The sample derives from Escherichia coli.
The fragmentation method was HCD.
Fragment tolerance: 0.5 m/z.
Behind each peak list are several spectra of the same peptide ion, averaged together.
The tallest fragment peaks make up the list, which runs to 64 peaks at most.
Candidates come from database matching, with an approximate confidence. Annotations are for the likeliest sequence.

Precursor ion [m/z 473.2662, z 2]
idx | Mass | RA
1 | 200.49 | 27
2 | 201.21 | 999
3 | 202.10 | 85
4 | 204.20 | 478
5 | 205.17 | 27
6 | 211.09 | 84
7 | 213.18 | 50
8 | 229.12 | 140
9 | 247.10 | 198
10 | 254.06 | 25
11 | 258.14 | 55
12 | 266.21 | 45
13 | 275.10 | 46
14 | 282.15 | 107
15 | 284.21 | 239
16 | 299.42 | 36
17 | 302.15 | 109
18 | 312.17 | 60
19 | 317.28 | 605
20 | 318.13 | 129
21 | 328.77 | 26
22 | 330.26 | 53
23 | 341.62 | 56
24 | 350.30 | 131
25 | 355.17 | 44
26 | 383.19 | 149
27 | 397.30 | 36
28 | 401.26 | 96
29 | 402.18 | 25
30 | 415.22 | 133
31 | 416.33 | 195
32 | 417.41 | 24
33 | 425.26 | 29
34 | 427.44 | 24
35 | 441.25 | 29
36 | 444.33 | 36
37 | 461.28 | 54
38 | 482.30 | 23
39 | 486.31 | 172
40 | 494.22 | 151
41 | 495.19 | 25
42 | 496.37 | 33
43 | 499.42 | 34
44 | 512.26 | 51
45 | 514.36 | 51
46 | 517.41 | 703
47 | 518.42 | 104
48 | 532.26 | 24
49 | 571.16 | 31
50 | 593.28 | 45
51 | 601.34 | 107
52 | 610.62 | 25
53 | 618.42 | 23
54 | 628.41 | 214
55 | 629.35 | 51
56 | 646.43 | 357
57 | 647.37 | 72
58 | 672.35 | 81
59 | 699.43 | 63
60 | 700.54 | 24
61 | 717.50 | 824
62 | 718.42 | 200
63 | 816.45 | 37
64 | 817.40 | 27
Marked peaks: a2+ at 201.21, y2+ at 204.20, b2-H2O+ at 211.09, b2+ at 229.12, b3-H2O+ at 282.15, y3+ at 317.28, y7-H2O++ at 350.30, a4+ at 401.26, y4+ at 416.33, y4+ isotope at 417.41, y5-H2O+ at 499.42, b5-H2O+ at 512.26, y5+ at 517.41, y5+ isotope at 518.42, a6+ at 601.34, y6-H2O+ at 628.41, y6+ at 646.43, y6+ isotope at 647.37, y7-H2O+ at 699.43, y7-H2O+ isotope at 700.54, y7+ at 717.50, y7+ isotope at 718.42, y8+ at 816.45
Match: EVAETVLGK
Certainty: 0.99
Mods: none; Monoisotopic mass: 944.5179 Da; Explained intensity: 69%; Taxon: Escherichia coli; Order not fixed by the main ion series: G8-K9